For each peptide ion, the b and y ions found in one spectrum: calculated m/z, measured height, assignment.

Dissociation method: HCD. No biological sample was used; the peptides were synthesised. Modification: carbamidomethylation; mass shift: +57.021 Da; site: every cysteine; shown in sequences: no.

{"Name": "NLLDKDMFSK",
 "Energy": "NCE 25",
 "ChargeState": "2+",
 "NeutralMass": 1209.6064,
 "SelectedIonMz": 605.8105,
 "peaks": [[147.11, 15, "y1"], [228.13, 56, "b2"], [234.14, 20, "y2"], [341.22, 24, "b3"], [378.19, 2, "y6++"], [381.21, 8, "y3"], [435.70, 3, "y7++"], [456.25, 7, "b4"], [489.24, 2, "b8++"], [492.25, 47, "y8++"], [512.25, 27, "y4"], [548.79, 30, "y9++"], [584.34, 2, "b5"], [627.28, 10, "y5"], [699.37, 17, "b6"], [755.38, 20, "y6"], [830.41, 5, "b7"], [870.40, 68, "y7"], [977.48, 8, "b8"], [983.49, 100, "y8"], [1064.51, 8, "b9"]]}

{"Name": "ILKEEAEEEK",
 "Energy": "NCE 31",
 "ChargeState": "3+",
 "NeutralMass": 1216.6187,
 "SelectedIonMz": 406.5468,
 "peaks": [[147.11, 27, "y1"], [227.18, 5, "b2"], [276.16, 28, "y2"], [405.20, 12, "y3"], [496.23, 69, "y8++"], [534.24, 13, "y4"], [552.77, 46, "y9++"], [605.28, 25, "y5"], [613.36, 2, "b5"], [734.32, 26, "y6"], [863.36, 100, "y7"], [991.46, 9, "y8"]]}

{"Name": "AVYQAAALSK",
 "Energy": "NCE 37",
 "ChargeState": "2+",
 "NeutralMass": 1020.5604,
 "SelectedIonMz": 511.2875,
 "peaks": [[147.11, 70, "y1"], [171.11, 52, "b2"], [234.14, 58, "y2"], [347.23, 32, "y3"], [418.27, 24, "y4"], [489.30, 31, "y5"], [560.34, 100, "y6"], [688.40, 38, "y7"], [851.46, 36, "y8"]]}

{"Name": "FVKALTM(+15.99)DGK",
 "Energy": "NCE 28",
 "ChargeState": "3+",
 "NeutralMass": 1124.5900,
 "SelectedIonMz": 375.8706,
 "peaks": [[147.11, 24, "y1"], [204.13, 93, "y2"], [247.14, 31, "b2"], [284.13, 12, "y5++"], [319.16, 46, "y3"], [440.23, 100, "y8++"], [446.28, 29, "b4"], [466.20, 56, "y4"], [489.77, 50, "y9++"], [559.36, 12, "b5"], [567.24, 55, "y5"], [660.41, 5, "b6"], [680.33, 28, "y6"], [751.37, 87, "y7"], [879.46, 5, "y8"]]}

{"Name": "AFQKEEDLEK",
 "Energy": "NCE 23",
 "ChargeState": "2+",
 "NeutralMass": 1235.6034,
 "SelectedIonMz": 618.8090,
 "peaks": [[147.11, 55, "y1"], [219.11, 31, "b2"], [347.17, 65, "b3"], [389.24, 69, "y3"], [509.76, 100, "y8++"], [583.29, 74, "y9++"], [762.35, 46, "y6"], [848.38, 65, "b7"], [890.45, 75, "y7"], [961.46, 27, "b8"], [1018.51, 41, "y8"], [1090.51, 40, "b9"]]}

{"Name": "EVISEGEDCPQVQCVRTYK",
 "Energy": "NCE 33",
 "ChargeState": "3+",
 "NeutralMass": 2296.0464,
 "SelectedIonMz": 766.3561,
 "peaks": [[147.11, 13, "y1"], [229.12, 100, "b2"], [310.18, 10, "y2"], [342.20, 11, "b3"], [411.22, 24, "y3"], [429.23, 3, "b4"], [477.74, 3, "y7++"], [527.28, 4, "y8++"], [567.32, 34, "y4"], [591.31, 5, "y9++"], [639.83, 52, "y10++"], [666.39, 15, "y5"], [719.85, 45, "y11++"], [777.36, 15, "y12++"], [826.42, 53, "y6"], [841.88, 4, "y13++"], [870.40, 44, "y14++"], [934.92, 10, "y15++"], [954.48, 81, "y7"], [978.43, 42, "y16++"], [1034.97, 10, "y17++"], [1053.55, 41, "y8"], [1181.61, 17, "y9"], [1278.66, 96, "y10"], [1438.69, 14, "y11"], [1553.72, 7, "y12"]]}

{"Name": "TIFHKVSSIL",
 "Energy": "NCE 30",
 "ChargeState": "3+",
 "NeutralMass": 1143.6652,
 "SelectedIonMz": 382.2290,
 "peaks": [[132.10, 100, "y1"], [215.14, 26, "b2"], [245.19, 2, "y2"], [450.75, 3, "b8++"], [499.27, 9, "b4"], [627.36, 12, "b5"], [726.43, 10, "b6"], [813.46, 3, "b7"], [900.49, 6, "b8"]]}

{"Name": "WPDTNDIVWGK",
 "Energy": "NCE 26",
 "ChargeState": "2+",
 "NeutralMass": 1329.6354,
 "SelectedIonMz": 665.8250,
 "peaks": [[147.11, 10, "y1"], [204.13, 40, "y2"], [284.14, 9, "b2"], [390.21, 55, "y3"], [399.17, 6, "b3"], [489.28, 22, "y4"], [500.21, 2, "b4"], [524.26, 2, "y9++"], [572.79, 100, "y10++"], [602.37, 16, "y5"], [717.39, 9, "y6"], [729.28, 8, "b6"], [831.44, 14, "y7"], [842.37, 5, "b7"], [932.48, 35, "y8"], [941.44, 14, "b8"], [1047.51, 38, "y9"], [1127.52, 6, "b9"], [1144.56, 86, "y10"], [1184.54, 2, "b10"]]}

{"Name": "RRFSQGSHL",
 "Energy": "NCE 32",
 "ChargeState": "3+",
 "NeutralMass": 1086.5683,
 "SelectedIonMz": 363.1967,
 "peaks": [[132.10, 47, "y1"], [157.11, 18, "b2++"], [269.16, 26, "y2"], [338.19, 20, "b5++"], [366.70, 66, "b6++"], [410.21, 100, "b7++"], [478.74, 27, "b8++"], [732.39, 25, "b6"]]}

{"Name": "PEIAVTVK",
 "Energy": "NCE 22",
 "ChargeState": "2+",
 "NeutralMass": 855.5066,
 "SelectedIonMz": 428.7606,
 "peaks": [[147.11, 24, "y1"], [227.10, 75, "b2"], [246.18, 4, "y2"], [340.19, 17, "b3"], [347.23, 8, "y3"], [411.22, 5, "b4"], [446.30, 5, "y4"], [510.29, 6, "b5"], [517.33, 35, "y5"], [611.34, 8, "b6"], [630.42, 100, "y6"], [759.46, 51, "y7"]]}

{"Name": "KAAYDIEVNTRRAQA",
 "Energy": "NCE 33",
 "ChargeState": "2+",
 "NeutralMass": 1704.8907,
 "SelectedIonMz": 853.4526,
 "peaks": [[271.18, 6, "b3"], [434.24, 9, "b4"], [445.25, 6, "y4"], [458.26, 7, "y8++"], [549.27, 24, "b5"], [579.32, 100, "y10++"], [636.84, 5, "y11++"], [709.38, 8, "b12++"], [753.89, 17, "y13++"], [789.41, 12, "y14++"], [791.39, 10, "b7"], [808.93, 12, "b14++"], [915.51, 10, "y8"], [1044.55, 5, "y9"], [1157.64, 13, "y10"]]}

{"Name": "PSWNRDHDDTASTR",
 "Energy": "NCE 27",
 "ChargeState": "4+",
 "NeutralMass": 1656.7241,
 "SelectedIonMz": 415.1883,
 "peaks": [[175.12, 11, "y1"], [182.10, 5, "y3++"], [185.09, 6, "b2"], [276.17, 18, "y2"], [336.81, 8, "b8+++"], [363.20, 100, "y3"], [375.16, 79, "b9+++"], [408.84, 18, "b10+++"], [434.24, 48, "y4"], [447.20, 5, "b7++"], [491.89, 9, "y12+++"], [504.72, 12, "b8++"], [520.90, 43, "y13+++"], [535.28, 23, "y5"], [562.23, 53, "b9++"], [612.76, 21, "b10++"], [644.29, 5, "y11++"], [650.31, 8, "y6"]]}

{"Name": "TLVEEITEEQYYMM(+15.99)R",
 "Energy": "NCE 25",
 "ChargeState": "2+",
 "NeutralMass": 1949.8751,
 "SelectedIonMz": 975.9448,
 "peaks": [[175.12, 15, "y1"], [215.14, 42, "b2"], [314.21, 17, "b3"], [322.15, 7, "y2"], [443.25, 12, "b4"], [453.19, 26, "y3"], [572.29, 35, "b5"], [616.26, 32, "y4"], [685.38, 22, "b6"], [779.32, 29, "y5"], [786.42, 7, "b7"], [907.38, 30, "y6"], [915.47, 6, "b8"], [1036.42, 36, "y7"], [1044.51, 5, "b9"], [1165.47, 29, "y8"], [1172.57, 6, "b10"], [1266.51, 100, "y9"], [1335.63, 6, "b11"], [1379.60, 33, "y10"], [1508.64, 22, "y11"], [1637.68, 17, "y12"], [1736.75, 7, "y13"]]}